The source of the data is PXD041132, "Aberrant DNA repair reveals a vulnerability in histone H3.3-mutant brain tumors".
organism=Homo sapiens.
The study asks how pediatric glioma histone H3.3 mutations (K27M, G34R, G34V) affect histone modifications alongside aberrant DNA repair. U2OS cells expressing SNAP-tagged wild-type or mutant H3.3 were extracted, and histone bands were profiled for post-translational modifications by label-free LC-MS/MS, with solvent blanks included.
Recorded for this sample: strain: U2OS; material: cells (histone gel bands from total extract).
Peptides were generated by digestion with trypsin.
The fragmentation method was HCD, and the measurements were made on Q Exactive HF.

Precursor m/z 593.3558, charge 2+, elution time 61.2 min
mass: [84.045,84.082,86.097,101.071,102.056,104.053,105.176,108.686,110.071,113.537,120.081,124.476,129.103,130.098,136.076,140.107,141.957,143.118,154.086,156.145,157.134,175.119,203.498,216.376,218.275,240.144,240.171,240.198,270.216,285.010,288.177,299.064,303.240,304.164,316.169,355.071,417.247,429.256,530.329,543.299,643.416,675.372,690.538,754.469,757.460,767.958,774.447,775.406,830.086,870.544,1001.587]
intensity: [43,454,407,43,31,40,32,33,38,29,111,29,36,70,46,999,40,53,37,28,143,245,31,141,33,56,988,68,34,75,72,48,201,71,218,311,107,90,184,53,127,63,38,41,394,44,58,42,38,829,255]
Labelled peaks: 175.119 [y1]; 304.164 [y2]; 417.247 [y3]; 530.329 [y4]; 643.416 [y5]; 757.460 [y6]; 870.544 [y7]; 1001.587 [y8]; 316.169 [b2]; 429.256 [b3]; 543.299 [b4]; 157.134 [a1]; 288.177 [a2]; 84.045 [Imm-E-H2O]; 86.097 [Imm-L/I]; 102.056 [Imm-E]; 104.053 [Imm-M]
Best hit: K[+56.0262]MLNLLLER
Probability correct: 0.90
Mods: propionylation on K1
Chemical formula: C53H96N14O14S
Theoretical neutral mass: 1184.6951 Da
Share of listed intensity explained: 43%
Bonds covered: 8 of 8
From protein: M-phase inducer phosphatase 3 (CDC25C, P30307)
Location: 27-35
Taxon: Homo sapiens
Neutral mass: 1184.697 Da
Order taken from the database: none